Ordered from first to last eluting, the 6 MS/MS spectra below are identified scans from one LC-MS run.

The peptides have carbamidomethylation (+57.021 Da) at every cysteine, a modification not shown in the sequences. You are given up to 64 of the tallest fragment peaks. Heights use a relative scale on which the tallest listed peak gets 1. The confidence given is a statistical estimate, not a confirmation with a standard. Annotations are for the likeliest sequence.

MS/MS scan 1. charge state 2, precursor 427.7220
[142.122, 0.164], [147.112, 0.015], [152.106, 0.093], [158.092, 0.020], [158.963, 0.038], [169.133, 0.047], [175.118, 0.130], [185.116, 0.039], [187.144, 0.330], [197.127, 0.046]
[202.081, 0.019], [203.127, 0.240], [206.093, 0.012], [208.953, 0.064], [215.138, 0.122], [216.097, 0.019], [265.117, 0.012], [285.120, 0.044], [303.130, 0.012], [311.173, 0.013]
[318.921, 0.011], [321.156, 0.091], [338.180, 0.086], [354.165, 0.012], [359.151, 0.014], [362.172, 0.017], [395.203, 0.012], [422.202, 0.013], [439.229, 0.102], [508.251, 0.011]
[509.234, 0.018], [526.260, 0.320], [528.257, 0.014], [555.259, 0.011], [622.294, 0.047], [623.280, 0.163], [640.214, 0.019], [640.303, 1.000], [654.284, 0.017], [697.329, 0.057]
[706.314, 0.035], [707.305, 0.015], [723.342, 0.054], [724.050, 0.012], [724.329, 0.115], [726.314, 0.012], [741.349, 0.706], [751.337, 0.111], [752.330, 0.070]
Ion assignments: y1 +R 175.12, y2 +Y 338.18, y3 +T 439.23, y4 +S 526.26, y5 +N 640.30, y6 +T 741.35, b2 +LT 215.14, y1-NH3 158.09, y2-NH3 321.16, y3-NH3 422.20, y4-H2O 508.25, y4-NH3 509.23, y5-H2O 622.29, y5-NH3 623.28, y6-H2O 723.34, y6-NH3 724.33, y6-H2O^2 362.17, b2-H2O 197.13, b3-H2O 311.17, a2 187.14, int NS 202.08, int TN 216.10, int TY 265.12, int TNS-H2O 285.12, int TNS 303.13
Possible peptides:
#1 LTNSTYR | 99%
Elemental formula: C36H59N11O13; Explained intensity: 76%; Bond coverage: 6 of 6; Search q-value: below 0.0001; Order not fixed by the main ion series: none

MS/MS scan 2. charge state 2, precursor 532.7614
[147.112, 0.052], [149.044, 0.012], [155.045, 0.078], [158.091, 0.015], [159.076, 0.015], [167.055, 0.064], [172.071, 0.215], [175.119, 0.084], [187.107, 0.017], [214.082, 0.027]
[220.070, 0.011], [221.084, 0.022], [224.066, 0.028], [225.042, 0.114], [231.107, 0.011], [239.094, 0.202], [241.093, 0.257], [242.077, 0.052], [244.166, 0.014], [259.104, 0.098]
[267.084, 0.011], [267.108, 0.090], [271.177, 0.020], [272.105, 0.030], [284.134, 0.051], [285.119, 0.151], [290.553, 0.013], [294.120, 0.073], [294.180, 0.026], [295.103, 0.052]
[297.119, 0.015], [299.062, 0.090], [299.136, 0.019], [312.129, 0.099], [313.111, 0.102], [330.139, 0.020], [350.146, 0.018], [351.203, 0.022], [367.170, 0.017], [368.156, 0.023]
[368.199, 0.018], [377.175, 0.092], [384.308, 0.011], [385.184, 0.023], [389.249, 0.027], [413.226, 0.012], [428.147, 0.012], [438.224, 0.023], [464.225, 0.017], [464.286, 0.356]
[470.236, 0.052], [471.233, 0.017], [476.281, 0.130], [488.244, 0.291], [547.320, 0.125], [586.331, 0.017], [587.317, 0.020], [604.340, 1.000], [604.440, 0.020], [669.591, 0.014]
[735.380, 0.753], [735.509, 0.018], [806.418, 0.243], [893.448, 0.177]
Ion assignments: y1 +R 175.12, y3 +TL 389.25, y4 +S 476.28, y5 +A 547.32, y6 +G 604.34, y7 +M 735.38, y7^2 368.20, y8 +A 806.42, y9 +S 893.45, b2 +GN 172.07, b3 +S 259.10, b4 +A 330.14, y1-NH3 158.09, y2-NH3 271.18, y6-H2O 586.33, y6-NH3 587.32, y9-H2O^2 438.22, b2-NH3 155.05, b3-H2O 241.09, b3-NH3 242.08, b4-H2O 312.13, b4-NH3 313.11, a3 231.11, int SA 159.08
Possible peptides:
#1 GNSAMGASTLR | 99%
Elemental formula: C41H73N15O16S; Explained intensity: 62%; Bond coverage: 8 of 10; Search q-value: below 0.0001; Taxon: Bdellovibrio bacteriovorus; Order not fixed by the main ion series: G1-N2, T9-L10

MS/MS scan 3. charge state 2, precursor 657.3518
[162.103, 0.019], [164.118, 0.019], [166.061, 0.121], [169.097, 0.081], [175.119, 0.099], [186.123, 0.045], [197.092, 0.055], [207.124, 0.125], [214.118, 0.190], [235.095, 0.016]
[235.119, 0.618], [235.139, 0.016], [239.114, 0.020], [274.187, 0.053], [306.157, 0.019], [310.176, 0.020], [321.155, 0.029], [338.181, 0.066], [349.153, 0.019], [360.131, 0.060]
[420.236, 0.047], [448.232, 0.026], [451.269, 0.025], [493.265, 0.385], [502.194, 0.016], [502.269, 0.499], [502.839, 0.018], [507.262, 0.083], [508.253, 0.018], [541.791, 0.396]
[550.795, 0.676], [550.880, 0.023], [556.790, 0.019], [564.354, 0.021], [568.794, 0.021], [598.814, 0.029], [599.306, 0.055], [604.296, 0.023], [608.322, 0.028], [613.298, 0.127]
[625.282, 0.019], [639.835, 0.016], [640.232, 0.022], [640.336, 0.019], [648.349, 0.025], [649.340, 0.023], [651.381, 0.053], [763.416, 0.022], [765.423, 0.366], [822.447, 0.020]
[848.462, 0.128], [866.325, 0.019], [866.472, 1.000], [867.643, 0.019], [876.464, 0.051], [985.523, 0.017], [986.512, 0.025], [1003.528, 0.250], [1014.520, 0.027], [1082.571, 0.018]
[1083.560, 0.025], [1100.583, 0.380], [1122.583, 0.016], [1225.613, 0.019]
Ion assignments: y1 +R 175.12, y2 +Y 338.18, y3 +I 451.27, y4 +L 564.35, y5 +S 651.38, y6 +N 765.42, y7 +T 866.47, y8 +H 1003.53, y8^2 502.27, y9 +P 1100.58, y9^2 550.80, b2 +VN 214.12, b4 +PH 448.23, y2-NH3 321.16, y7-H2O 848.46, y8-H2O 985.52, y8-NH3 986.51, y8-H2O^2 493.27, y9-H2O 1082.57, y9-NH3 1083.56, y9-H2O^2 541.79, y10-H2O^2 598.81, y10-NH3^2 599.31, b2-NH3 197.09, a2 186.12, a4 420.24, prec-H2O^2 648.35, int PH-CO 207.12, int PH 235.12, int HT 239.11
Possible peptides:
#1 VNPHTNSLIYR | 99%
Elemental formula: C58H92N18O17; Explained intensity: 84%; Bond coverage: 9 of 10; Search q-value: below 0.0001; Order not fixed by the main ion series: V1-N2

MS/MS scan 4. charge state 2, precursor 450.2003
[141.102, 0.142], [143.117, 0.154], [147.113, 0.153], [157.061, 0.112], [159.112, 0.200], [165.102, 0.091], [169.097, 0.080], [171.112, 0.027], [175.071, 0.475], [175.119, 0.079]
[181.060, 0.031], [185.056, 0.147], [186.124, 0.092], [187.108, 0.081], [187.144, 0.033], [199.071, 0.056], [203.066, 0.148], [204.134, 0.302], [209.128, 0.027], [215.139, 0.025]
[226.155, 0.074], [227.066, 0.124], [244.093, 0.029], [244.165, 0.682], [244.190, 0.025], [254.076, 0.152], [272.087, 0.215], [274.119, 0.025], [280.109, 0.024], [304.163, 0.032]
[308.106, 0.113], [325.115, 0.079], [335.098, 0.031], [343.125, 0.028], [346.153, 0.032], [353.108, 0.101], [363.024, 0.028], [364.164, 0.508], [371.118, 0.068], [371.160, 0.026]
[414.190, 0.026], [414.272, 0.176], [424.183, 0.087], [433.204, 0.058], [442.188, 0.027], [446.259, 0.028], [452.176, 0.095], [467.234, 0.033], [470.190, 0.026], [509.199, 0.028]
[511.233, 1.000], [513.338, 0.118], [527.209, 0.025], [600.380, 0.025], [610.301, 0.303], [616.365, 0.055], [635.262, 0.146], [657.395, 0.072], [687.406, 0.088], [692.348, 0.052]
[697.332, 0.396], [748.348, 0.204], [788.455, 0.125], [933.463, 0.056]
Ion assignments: y1 +K 147.11, y2 +G 204.13, y3 +C 364.16, y4 +F 511.23, y5 +V 610.30, y6 +S 697.33, b2 +DS 203.07, y2-H2O 186.12, y2-NH3 187.11, y3-H2O 346.15, b2-H2O 185.06, b3-H2O 272.09, a2 175.07, int FC-CO 280.11, int FC 308.11
Possible peptides:
#1 DSSVFCGK | 99%
Elemental formula: C37H58N10O14S; Explained intensity: 49%; Bond coverage: 6 of 7; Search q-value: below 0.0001; Taxon: Bdellovibrio bacteriovorus; Order not fixed by the main ion series: D1-S2

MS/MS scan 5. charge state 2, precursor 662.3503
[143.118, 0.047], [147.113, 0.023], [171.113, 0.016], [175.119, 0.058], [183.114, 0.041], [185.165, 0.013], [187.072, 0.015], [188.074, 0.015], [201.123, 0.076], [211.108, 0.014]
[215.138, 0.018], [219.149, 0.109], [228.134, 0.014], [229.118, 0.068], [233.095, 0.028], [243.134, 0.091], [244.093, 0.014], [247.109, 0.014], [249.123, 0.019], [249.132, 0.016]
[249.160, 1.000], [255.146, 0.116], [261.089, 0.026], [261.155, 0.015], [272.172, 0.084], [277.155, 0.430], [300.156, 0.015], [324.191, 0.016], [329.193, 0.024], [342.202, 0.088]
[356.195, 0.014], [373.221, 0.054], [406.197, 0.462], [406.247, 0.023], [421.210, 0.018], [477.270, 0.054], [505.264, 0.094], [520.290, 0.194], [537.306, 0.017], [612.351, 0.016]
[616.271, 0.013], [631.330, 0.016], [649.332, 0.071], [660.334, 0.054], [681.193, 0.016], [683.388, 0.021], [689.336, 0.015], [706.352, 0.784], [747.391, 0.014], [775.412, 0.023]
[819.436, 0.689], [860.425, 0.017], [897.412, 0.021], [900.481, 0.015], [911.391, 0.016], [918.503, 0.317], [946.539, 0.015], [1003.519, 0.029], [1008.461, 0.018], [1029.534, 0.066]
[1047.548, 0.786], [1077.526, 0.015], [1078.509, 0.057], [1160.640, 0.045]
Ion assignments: y1 +R 175.12, y2 +P 272.17, y3 +T 373.22, y4 +F 520.29, y5 +E 649.33, y6 +G 706.35, y7 +I 819.44, y8 +V 918.50, y9 +E 1047.55, y10 +I 1160.64, b2 +YI 277.16, b3 +E 406.20, b4 +V 505.26, y2-NH3 255.15, y3-NH3 356.20, y9-H2O 1029.53, a2 249.16, a4 477.27, int IG-CO 143.12, int IG 171.11, int GE 187.07, int EV-CO 201.12, int EV-H2O 211.11, int IE-CO 215.14, int EV 229.12, int IE 243.13, int FT 249.12, int IGE 300.16, int IEV-H2O 324.19, int IEV 342.20
Possible peptides:
#1 YIEVIGEFTPR | 99%
Elemental formula: C62H94N14O18; Explained intensity: 88%; Bond coverage: 10 of 10; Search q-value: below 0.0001; Taxon: Bdellovibrio bacteriovorus; Order not fixed by the main ion series: none

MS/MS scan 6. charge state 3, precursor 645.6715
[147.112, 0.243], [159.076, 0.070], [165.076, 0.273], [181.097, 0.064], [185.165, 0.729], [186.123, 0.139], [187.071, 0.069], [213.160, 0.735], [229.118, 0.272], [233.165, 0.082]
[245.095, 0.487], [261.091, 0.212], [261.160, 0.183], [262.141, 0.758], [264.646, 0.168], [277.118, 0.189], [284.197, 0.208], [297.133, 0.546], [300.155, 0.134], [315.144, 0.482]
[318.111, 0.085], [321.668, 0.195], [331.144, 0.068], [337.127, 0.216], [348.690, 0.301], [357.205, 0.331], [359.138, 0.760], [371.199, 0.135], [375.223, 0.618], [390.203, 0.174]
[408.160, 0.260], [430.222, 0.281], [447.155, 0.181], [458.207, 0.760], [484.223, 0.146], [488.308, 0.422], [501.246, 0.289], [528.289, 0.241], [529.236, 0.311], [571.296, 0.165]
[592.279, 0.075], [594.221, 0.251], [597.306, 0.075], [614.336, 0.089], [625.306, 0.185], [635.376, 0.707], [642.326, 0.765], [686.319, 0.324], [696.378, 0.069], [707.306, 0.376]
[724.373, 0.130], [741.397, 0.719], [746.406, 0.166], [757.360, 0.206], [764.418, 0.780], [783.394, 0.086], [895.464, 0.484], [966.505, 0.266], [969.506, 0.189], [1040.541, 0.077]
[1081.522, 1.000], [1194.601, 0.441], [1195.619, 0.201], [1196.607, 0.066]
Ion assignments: y1 +K 147.11, y2 +D 262.14, y3 +I 375.22, y4 +L 488.31, y5 +F 635.38, y6 +E 764.42, y7 +M 895.46, y8 +A 966.51, y9 +D 1081.52, y10 +I 1194.60, b2 +VL 213.16, b3 +A 284.20, b5 +PM[Oxidation] 528.29, b6 +N 642.33, b7 +V 741.40, b9 +ID 969.51, b10 +A 1040.54, y6-H2O 746.41, b6-NH3 625.31, b7-NH3 724.37, a2 185.17, a6 614.34, int DA-CO 159.08, int DA 187.07, int ID 229.12, int FL-CO 233.17, int PM[Oxidation] 245.10, int ME 261.09, int FL 261.16, int EF 277.12, int IDA 300.16, int DAM 318.11, int PM[Oxidation]N 359.14, int EFL 390.20, int MEF 408.16, int DAME 447.16, int PM[Oxidation]NV 458.21, int PM[Oxidation]NVID 686.32
Possible peptides:
#1 VLAPM[Oxidation]NVIDAMEFLIDK | 99%
Elemental formula: C87H143N19O26S2; Explained intensity: 72%; Bond coverage: 14 of 16; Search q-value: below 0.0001; Taxon: Bdellovibrio bacteriovorus; Order not fixed by the main ion series: V1-L2, P4-M5

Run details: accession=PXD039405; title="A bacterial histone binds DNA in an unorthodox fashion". The sample: organism: Bdellovibrio bacteriovorus; material: cells; extract: whole cell extract; method: Q Exactive, HCD, 120 min gradient. The digest was prepared with trypsin. Which fragmentation method? HCD.